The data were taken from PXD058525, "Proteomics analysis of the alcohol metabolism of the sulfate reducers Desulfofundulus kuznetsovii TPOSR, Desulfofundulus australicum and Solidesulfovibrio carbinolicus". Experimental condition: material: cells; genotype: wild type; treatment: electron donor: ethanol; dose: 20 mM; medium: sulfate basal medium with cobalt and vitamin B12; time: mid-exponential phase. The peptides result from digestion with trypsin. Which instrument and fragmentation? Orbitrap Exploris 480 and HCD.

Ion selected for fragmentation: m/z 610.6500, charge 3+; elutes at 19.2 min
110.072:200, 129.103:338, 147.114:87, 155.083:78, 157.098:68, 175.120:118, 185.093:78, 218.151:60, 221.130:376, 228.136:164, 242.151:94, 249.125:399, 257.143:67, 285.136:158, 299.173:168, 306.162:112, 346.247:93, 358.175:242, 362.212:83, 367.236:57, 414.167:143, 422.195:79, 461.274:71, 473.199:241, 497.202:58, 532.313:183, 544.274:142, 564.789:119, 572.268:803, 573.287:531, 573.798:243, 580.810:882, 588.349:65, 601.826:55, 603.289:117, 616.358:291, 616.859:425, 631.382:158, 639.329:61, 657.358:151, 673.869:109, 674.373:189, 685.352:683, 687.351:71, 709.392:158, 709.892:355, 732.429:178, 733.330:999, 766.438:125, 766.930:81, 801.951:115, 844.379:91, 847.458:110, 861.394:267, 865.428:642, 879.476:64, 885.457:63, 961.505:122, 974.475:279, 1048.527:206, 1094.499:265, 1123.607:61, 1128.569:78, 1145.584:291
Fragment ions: y1 +K (147.114), y2 +A (218.151), y3 +K (346.247), y4 +D (461.274), y5 +A (532.313), y6 +V (631.382), y7 +T (732.429), y8 +D (847.458), y9 +N (961.505), y10 +S (1048.527), y11 +P (1145.584), b2 +HF (285.136), b4 +GM (473.199), b5 +V (572.268), b6 +I (685.352), y1-H2O (129.103), y11-NH3 (1128.569), y11-NH3++ (564.789), a2 (257.143), a5 (544.274), a6 (657.358), PSND internal (414.167), imm H (110.072)
Ranked matches: {"HFGMVIPSNDTVADKAK": "99%"}
Chemical formula: C80H128N22O25S; Theoretical neutral mass: 1828.9142 Da; Bonds covered: 14 of 16; Protein match: DUF4198 domain-containing protein (C3Y92_10715, A0A4P6HQY7); Precursor neutral mass: 1828.928 Da; Specificity: one end was not made by the enzyme; Residues the ladder does not order: H1-F2, G3-M4